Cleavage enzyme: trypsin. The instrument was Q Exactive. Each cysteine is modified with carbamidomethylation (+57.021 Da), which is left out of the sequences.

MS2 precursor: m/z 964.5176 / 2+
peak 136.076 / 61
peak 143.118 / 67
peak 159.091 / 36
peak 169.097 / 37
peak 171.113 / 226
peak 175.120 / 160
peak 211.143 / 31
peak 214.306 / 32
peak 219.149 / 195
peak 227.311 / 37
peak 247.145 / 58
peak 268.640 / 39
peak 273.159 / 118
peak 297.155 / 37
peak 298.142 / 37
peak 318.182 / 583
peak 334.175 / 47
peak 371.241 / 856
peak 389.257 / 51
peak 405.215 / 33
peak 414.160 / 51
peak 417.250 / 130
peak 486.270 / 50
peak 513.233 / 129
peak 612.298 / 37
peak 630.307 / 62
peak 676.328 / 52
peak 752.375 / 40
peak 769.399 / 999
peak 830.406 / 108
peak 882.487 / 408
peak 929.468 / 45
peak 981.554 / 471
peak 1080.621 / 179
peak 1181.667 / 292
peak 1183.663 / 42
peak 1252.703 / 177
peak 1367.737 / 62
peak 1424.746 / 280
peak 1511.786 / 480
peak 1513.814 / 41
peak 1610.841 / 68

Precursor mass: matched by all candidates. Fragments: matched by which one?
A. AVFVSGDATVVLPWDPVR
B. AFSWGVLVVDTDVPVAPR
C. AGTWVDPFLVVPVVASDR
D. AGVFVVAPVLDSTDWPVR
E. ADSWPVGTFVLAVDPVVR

A; AVFVSGDATVVLPWDPVR.

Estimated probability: 99%
Annotated peaks:
143.118 → a2+
159.091 → imm(W)
171.113 → b2+
175.120 → y1+
211.143 → LP internal
219.149 → VF-CO internal
247.145 → VF internal
318.182 → b3+
334.175 → FVS internal
371.241 → y3+
389.257 → a4+
417.250 → b4+
486.270 → y4+
676.328 → b7+
752.375 → y6-NH3+
769.399 → y6+
830.406 → b9-H2O+
882.487 → y7+
929.468 → b10-H2O+
981.554 → y8+
1080.621 → y9+
1181.667 → y10+
1252.703 → y11+
1367.737 → y12+
1424.746 → y13+
1511.786 → y14+
1610.841 → y15+